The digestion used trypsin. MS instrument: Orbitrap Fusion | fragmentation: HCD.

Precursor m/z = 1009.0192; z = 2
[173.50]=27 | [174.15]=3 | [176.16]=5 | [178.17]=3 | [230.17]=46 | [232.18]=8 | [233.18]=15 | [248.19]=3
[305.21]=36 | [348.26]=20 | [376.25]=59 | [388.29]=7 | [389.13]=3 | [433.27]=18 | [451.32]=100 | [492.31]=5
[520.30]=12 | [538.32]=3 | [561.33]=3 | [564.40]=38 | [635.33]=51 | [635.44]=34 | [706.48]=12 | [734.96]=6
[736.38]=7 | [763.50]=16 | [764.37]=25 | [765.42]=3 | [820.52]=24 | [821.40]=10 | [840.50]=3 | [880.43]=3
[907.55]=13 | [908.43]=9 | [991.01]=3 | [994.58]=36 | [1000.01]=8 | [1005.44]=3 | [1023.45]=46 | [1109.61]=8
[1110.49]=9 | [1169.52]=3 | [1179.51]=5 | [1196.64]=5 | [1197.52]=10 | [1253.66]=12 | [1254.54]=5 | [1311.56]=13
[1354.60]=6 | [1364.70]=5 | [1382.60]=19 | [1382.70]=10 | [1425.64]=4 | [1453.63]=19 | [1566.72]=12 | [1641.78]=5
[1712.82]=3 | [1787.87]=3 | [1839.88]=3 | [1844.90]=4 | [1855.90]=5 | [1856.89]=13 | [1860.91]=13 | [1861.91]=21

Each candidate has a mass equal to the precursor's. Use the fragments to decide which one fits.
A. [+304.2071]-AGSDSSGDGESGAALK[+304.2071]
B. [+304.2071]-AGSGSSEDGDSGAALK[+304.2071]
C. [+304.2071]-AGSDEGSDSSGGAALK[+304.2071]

Best fit: C

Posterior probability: 99%
Fragment annotation:
| m/z | ion |
|---|---|
| 305.21 | whole tag |
| 348.26 | a1 |
| 376.25 | b1 |
| 389.13 | GSDE internal |
| 433.27 | b2 |
| 451.32 | y1 |
| 492.31 | a3 |
| 520.30 | b3 |
| 564.40 | y2 |
| 635.33 | b4 |
| 635.44 | y3 |
| 706.48 | y4 |
| 736.38 | a5 |
| 763.50 | y5 |
| 764.37 | b5 |
| 820.52 | y6 |
| 821.40 | b6 |
| 880.43 | a7 |
| 907.55 | y7 |
| 908.43 | b7 |
| 994.58 | y8 |
| 1000.01 | precursor-H2O^2 |
| 1005.44 | b8-H2O |
| 1023.45 | b8 |
| 1109.61 | y9 |
| 1110.49 | b9 |
| 1169.52 | a10 |
| 1179.51 | b10-H2O |
| 1196.64 | y10 |
| 1197.52 | b10 |
| 1253.66 | y11 |
| 1254.54 | b11 |
| 1311.56 | b12 |
| 1354.60 | a13 |
| 1364.70 | y12-H2O |
| 1382.60 | b13 |
| 1382.70 | y12 |
| 1425.64 | a14 |
| 1453.63 | b14 |
| 1566.72 | b15 |
| 1641.78 | y15 |